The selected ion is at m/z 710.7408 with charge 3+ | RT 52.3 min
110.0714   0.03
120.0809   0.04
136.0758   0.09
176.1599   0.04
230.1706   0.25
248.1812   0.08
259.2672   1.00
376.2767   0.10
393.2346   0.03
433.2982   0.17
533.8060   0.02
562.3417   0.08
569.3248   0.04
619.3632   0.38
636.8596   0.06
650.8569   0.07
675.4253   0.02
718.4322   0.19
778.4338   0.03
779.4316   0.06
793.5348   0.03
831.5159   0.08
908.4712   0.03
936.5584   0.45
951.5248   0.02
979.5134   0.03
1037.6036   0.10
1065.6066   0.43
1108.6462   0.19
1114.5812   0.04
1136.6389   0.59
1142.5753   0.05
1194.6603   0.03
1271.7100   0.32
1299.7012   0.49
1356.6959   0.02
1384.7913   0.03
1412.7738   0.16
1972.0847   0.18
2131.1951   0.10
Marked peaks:
m/z 1136.6389: b6
m/z 1299.7012: b7
m/z 936.5584: b4
m/z 1065.6066: b5
m/z 619.3632: y4
m/z 1271.7100: a7
m/z 230.1706: tag ion
m/z 1108.6462: a6
m/z 718.4322: y5
m/z 433.2982: y2
m/z 376.2767: y1
m/z 1037.6036: a5
m/z 136.0758: Imm-Y
m/z 562.3417: y3
m/z 831.5159: y6
m/z 393.2346: b1
m/z 793.5348: a3
m/z 1194.6603: y9
Candidate peptides:
* (+229.16)-YK(+229.16)ADEAYLVGEGK(+229.16): confident
Mods: a TMT 6/10/11-plex tag on the N-terminus, a TMT 6/10/11-plex tag on K2 and a TMT 6/10/11-plex tag on K13 | Molecular formula: C89[13C]12H159N18[15N]3O28 | Mass error: +1.3 ppm | Bonds covered: 10 of 12 | Organism: Bacillus subtilis | Residues the ladder does not order: K2-D4

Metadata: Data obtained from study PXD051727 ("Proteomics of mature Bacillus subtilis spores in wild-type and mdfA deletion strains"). The material is from Bacillus subtilis PY79. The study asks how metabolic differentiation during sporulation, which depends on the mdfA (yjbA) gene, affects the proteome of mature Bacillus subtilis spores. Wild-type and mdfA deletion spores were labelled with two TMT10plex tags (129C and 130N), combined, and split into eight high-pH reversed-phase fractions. The sample: strain: PY79; material: mature spores; extract: high pH reversed-phase peptide fraction; fraction: 4. The protein sample was treated with trypsin for digestion. The peptides were measured on Orbitrap Fusion.